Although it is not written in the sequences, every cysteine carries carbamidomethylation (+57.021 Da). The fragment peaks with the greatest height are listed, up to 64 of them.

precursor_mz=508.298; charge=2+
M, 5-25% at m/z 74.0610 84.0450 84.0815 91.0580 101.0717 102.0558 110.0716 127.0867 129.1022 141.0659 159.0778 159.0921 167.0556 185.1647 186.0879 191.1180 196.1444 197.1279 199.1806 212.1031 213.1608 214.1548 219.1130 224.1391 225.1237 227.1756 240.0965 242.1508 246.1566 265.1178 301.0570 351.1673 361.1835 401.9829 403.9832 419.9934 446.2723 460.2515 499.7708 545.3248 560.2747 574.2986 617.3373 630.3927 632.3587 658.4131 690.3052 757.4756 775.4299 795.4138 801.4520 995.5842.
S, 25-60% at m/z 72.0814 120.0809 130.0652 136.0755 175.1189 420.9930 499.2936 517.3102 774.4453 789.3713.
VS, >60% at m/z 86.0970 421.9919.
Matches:
1. QLGSLATVAR, 0.99
Theoretical neutral mass: 1014.5822 Da; Explained intensity: 36%; Measured neutral mass: 1014.581 Da; Stretches of unproven order: Q1-L2, G3-S4, T7-V8
Interpreted peaks: {"imm L/I": 86.0970, "imm V": 72.0814, "y8": 774.4453, "b5": 499.2936, "y1": 175.1189, "y5": 517.3102, "a2": 214.1548, "y2": 246.1566, "y4": 446.2723, "imm Q-NH3": 84.0450, "b2-H2O": 224.1391, "b2-NH3": 225.1237, "b2": 242.1508, "a1": 101.0717, "y6": 630.3927, "imm T": 74.0610}

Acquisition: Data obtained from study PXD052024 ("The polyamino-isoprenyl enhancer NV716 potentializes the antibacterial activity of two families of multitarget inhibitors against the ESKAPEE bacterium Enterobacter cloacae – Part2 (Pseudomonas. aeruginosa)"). The origin of the sample is Pseudomonas aeruginosa BWHPSA046. The sample: strain: PAO1; material: total cell lysate; extract: streptavidin enrichment of desthiobiotin-clicked proteins. The proteins underwent trypsin digestion. Measurements were performed with Q Exactive Plus as the instrument. The software merged each recognised isotope cluster into one peak at charge 1.